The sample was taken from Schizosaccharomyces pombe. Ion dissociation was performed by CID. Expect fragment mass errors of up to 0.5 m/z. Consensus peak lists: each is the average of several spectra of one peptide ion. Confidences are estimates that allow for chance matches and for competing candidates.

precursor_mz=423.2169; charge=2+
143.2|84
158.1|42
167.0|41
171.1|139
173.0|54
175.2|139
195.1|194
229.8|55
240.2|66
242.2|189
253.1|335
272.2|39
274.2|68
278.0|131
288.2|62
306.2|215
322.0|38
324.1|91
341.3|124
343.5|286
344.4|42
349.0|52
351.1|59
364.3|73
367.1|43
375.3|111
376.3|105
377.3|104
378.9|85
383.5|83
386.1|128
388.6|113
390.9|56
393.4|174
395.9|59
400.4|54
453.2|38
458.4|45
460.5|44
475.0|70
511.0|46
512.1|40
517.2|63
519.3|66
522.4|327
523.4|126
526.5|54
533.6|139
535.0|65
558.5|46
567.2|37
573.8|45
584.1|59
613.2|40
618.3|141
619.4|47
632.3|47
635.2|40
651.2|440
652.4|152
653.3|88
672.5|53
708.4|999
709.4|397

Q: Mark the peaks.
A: {"y1 +R": 175.2, "y2 +L": 288.2, "y3 +S": 375.3, "y4 +F": 522.4, "y5 +E": 651.2, "y6 +G": 708.4, "b2 +HG": 195.1, "b3 +E": 324.1, "y1-NH3": 158.1, "b3-H2O": 306.2, "b4-H2O": 453.2, "y4 isotope": 523.4, "y6 isotope": 709.4}

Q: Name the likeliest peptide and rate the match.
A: HGEFSLR (prob. 99%)

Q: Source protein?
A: Elongator complex protein 1 (elp1, O59704), residues 291 to 297.

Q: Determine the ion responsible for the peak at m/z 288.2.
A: You are looking at y2 at m/z 288.2, which corresponds to the last 2 residues (LR), charge 1+.